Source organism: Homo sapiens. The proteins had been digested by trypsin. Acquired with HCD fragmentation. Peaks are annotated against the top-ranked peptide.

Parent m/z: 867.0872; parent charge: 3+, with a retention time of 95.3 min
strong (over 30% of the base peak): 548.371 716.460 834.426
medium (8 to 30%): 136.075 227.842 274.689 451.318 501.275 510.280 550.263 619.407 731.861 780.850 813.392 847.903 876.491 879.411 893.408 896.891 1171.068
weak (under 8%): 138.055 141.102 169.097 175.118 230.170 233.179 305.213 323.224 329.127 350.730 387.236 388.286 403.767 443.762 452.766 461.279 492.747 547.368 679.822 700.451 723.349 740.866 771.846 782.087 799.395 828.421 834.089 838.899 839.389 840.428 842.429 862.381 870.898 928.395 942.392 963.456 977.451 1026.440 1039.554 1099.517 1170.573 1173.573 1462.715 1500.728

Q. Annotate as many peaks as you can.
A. 548.37 y2; 834.43 p-H3PO4^3; 716.46 y4; 731.86 b11-H3PO4^2; 780.85 b11^2; 451.32 y1; 501.28 b6-H3PO4^2; 550.26 b6^2; 619.41 y3; 274.69 y2^2; 893.41 b13-H3PO4^2; 813.39 b12-H3PO4^2; 876.49 y5; 136.08 imm Y; 1039.55 y6; 492.75 b5^2; 141.10 int PA-CO; 329.13 int C[+57.0215]PA; 942.39 b13^2; 350.73 b3-H3PO4^2; 305.21 tag ion; 169.10 int PA; 977.45 b15-H3PO4^2; 862.38 b12^2; 700.45 b3-H3PO4; 771.85 b11-H2O^2; 443.76 b5-H3PO4^2; 1500.73 y11; 1099.52 b6; 1026.44 b15^2; 679.82 b9^2; 1462.72 b11-H3PO4

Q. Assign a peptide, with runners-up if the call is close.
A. [+304.2071]-RRT[+79.9663]ADDSATSDYC[+57.0215]PAPK[+304.2071]
Assignment confidence: 0.99